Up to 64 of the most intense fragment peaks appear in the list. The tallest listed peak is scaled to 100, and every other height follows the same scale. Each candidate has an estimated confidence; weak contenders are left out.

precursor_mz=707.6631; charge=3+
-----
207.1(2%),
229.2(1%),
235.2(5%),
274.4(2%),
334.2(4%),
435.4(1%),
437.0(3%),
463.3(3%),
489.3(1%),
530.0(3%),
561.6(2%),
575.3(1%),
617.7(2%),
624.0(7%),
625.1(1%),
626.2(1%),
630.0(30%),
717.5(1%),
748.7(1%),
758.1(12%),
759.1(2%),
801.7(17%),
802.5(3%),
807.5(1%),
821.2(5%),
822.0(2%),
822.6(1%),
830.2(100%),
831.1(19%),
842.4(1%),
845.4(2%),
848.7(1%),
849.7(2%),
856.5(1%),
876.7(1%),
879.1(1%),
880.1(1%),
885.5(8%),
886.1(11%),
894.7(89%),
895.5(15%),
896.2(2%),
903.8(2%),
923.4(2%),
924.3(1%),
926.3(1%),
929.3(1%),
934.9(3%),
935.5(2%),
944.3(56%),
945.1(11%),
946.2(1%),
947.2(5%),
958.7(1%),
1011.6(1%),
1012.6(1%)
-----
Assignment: AYVEGSDDPEADLAEREVR
How sure: 0.99
Formula: C88H137N25O36
Precursor mass error: +0.8 ppm
Cleavages seen: 7 of 18
Protein: DNA topoisomerase 1 (topA, A0A1Z3NAT3)
Protein positions: 449-467
Organism: Bdellovibrio bacteriovorus
Observed mass: 2119.967 Da
Stretches of unproven order: A1-Y2, D7-E10, A11-D12, L13-R19
Assignments:
-----
207.1(2%) = a2,
229.2(1%) = unknown,
235.2(5%) = b2,
274.4(2%) = unknown,
334.2(4%) = b3,
435.4(1%) = unknown,
437.0(3%) = y7(2+),
463.3(3%) = b4,
489.3(1%) = unknown,
530.0(3%) = y9(2+),
561.6(2%) = unknown,
575.3(1%) = unknown,
617.7(2%) = unknown,
624.0(7%) = unknown,
625.1(1%) = unknown,
626.2(1%) = unknown,
630.0(30%) = y17(3+),
717.5(1%) = unknown,
748.7(1%) = unknown,
758.1(12%) = y13(2+),
759.1(2%) = unknown,
801.7(17%) = y14(2+),
802.5(3%) = unknown,
807.5(1%) = unknown,
821.2(5%) = y15-18(2+),
822.0(2%) = unknown,
822.6(1%) = unknown,
830.2(100%) = y15(2+),
831.1(19%) = unknown,
842.4(1%) = unknown,
845.4(2%) = unknown,
848.7(1%) = unknown,
849.7(2%) = unknown,
856.5(1%) = unknown,
876.7(1%) = unknown,
879.1(1%) = unknown,
880.1(1%) = unknown,
885.5(8%) = y16-18(2+),
886.1(11%) = unknown,
894.7(89%) = y16(2+),
895.5(15%) = unknown,
896.2(2%) = unknown,
903.8(2%) = unknown,
923.4(2%) = unknown,
924.3(1%) = unknown,
926.3(1%) = unknown,
929.3(1%) = unknown,
934.9(3%) = unknown,
935.5(2%) = unknown,
944.3(56%) = y17(2+),
945.1(11%) = unknown,
946.2(1%) = unknown,
947.2(5%) = unknown,
958.7(1%) = unknown,
1011.6(1%) = unknown,
1012.6(1%) = unknown
-----

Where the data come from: Conditions of this sample: organism: Bdellovibrio bacteriovorus; material: cells; extract: sucrose gradient top fraction (soluble cytosolic proteins); method: LTQ Orbitrap Velos, CID, 120 min stepped gradient. Protease: trypsin. MS/MS fragmentation: CID. Expect fragment mass errors of up to 0.5 m/z.